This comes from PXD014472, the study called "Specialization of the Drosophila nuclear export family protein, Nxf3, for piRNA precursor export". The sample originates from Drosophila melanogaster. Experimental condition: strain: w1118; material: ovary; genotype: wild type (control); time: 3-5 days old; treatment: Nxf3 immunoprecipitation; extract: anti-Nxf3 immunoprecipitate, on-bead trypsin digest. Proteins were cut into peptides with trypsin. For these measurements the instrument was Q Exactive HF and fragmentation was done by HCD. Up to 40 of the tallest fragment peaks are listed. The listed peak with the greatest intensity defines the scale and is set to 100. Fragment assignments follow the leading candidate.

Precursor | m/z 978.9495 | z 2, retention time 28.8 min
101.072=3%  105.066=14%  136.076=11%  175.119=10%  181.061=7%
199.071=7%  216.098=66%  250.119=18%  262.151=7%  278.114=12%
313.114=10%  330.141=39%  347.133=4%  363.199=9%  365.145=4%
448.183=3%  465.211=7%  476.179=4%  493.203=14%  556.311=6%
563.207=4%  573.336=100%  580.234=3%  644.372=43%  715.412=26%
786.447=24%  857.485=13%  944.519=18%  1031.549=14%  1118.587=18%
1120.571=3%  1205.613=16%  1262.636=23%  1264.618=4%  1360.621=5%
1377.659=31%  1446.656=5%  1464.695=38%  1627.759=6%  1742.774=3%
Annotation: 175.12 y1 | 262.15 y2 | 363.20 y3 | 573.34 y5 | 644.37 y6 | 715.41 y7 | 786.45 y8 | 857.49 y9 | 944.52 y10 | 1031.55 y11 | 1118.59 y12 | 1205.61 y13 | 1262.64 y14 | 1377.66 y15 | 1464.70 y16 | 1627.76 y17 | 216.10 b2 | 330.14 b3 | 493.20 b4 | 580.23 b5 | 556.31 y5-NH3 | 199.07 b2-NH3 | 313.11 b3-NH3 | 476.18 b4-NH3 | 563.21 b5-NH3 | 465.21 a4 | 250.12 int(NY-CO) | 278.11 int(NY) | 347.13 int(NYS-H2O) | 365.15 int(NYS) | 101.07 imm. Q | 136.08 imm. Y
Proposed sequence: SQNYSN(deam)GSSSSAAAAPLTSR 99%
Chemical formula: C78H125N25O34; Calculated monoisotopic mass: 1955.8821 Da; Precursor error: +1.2 ppm; Cleavages seen: 17 of 19; Species: Drosophila melanogaster; Measured neutral mass: 1955.884 Da